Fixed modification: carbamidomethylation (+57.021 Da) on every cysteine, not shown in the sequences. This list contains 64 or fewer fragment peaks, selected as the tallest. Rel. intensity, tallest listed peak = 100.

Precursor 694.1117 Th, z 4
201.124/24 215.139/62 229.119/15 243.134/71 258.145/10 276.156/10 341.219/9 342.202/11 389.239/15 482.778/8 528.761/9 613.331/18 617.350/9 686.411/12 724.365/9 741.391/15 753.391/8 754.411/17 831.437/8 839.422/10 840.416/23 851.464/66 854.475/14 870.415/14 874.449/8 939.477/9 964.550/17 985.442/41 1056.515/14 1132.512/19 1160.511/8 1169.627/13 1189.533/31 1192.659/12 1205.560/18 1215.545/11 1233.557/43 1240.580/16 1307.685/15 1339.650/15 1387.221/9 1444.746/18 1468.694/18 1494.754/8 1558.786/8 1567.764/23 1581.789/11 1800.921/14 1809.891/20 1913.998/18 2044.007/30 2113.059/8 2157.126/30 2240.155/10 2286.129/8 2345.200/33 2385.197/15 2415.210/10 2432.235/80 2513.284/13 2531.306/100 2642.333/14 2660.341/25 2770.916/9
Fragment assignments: 2531.306 = y(22); 2432.235 = y(21); 243.134 = b(2); 851.464 = y(7); 215.139 = a(2); 2345.200 = y(20); 2157.126 = y(18); 2660.341 = y(23); 201.124 = internal EV-CO; 1809.891 = b(16); 1913.998 = y(16); 1444.746 = y(12); 754.411 = y(6); 964.550 = y(8); 229.119 = internal EV; 2385.197 = b(21); 389.239 = y(3); 1307.685 = y(11); 2642.333 = y(23)-H2O; 1800.921 = y(15); 2513.284 = y(22)-H2O; 1192.659 = y(10); 1581.789 = b(14); 342.202 = b(3); 258.145 = y(2)-H2O; 2240.155 = y(19)-H2O; 839.422 = b(15)-NH3++; 276.156 = y(2); 2415.210 = y(21)-NH3; 617.350 = y(5); 1387.221 = prec++; 753.391 = y(19)+++; 2286.129 = b(20); 482.778 = y(8)++; 1558.786 = y(13)
Ranked matches: {"LEVSSTDKLEINHDLDLPHEVIEK": "very strong"}
Elemental formula: C121H197N31O43 | Calculated mass: 2772.4182 Da | Explained intensity: 63% | Backbone bonds with an ion: 19 of 23 | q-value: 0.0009 | Taxon: Saccharomyces cerevisiae | Precursor neutral mass: 2772.418 Da | Peptide ends: one end was not made by the enzyme

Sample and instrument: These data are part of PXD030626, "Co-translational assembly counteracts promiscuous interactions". Derived from Saccharomyces cerevisiae. The study asks whether structural motifs in yeast nucleoporins drive co-translational assembly of nuclear pore subcomplexes. Quantitative mass spectrometry of StrepII-tagged Nsp1 pull-downs compared complex composition between Nup57 wild-type and Nup57 mutant strains (alpha-beta domain deletion and CCS1 chimeras with Nup82). The sample: material: affinity pull-down eluate. The digest was prepared with trypsin. Instrument: Orbitrap Fusion Lumos. The peak lists were processed by MaxQuant, which moves fragments of known charge to their 1+ m/z.